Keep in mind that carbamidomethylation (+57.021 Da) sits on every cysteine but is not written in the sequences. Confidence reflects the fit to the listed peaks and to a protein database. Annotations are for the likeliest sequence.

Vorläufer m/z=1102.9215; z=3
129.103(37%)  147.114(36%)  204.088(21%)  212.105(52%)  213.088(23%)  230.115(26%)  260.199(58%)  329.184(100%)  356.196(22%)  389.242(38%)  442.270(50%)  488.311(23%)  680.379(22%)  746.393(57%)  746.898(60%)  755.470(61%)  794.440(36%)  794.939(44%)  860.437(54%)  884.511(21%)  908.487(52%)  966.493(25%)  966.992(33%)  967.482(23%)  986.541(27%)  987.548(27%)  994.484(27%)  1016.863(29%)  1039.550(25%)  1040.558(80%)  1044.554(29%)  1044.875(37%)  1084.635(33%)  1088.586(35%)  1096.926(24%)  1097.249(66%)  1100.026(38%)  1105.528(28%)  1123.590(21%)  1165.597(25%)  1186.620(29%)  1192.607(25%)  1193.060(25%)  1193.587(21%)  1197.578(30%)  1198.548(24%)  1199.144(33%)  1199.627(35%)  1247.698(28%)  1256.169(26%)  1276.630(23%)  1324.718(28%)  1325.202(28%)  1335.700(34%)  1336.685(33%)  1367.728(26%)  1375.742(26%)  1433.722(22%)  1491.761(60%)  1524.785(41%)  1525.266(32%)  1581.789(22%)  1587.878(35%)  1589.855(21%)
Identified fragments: 147.114 = y1, 260.199 = y2, 389.242 = y3, 488.311 = y4, 755.470 = y7, 884.511 = y8, 1084.635 = y10, 1247.698 = y11, 1587.878 = y14, 794.440 = y14²⁺, 908.487 = y16²⁺, 986.541 = y18²⁺, 1199.144 = y22²⁺, 1367.728 = y25²⁺, 230.115 = b2, 329.184 = b3, 442.270 = b4, 1335.700 = b12, 1491.761 = b14, 746.393 = b14²⁺, 860.437 = b16²⁺, 966.493 = b18²⁺, 1276.630 = b23²⁺, 129.103 = y1-H2O, 212.105 = b2-H2O, 1096.926 = precursor-H2O³⁺, 1097.249 = precursor-NH3³⁺, 213.088 = int(PD), 746.898 = b14²⁺ isotope, 794.939 = y14²⁺ isotope, 966.992 = b18²⁺ isotope
What it could be: {"(carb)-SVVLMSHLGRPDGVPMPDKYSLEPVAVELK": "99%"}
Elemental formula: C147H240N38O44S2; Precursor error: +8.3 ppm; Measured neutral mass: 3305.743 Da

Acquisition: organism=Homo sapiens. Protease for the digest: trypsin. Method used for fragmentation: HCD.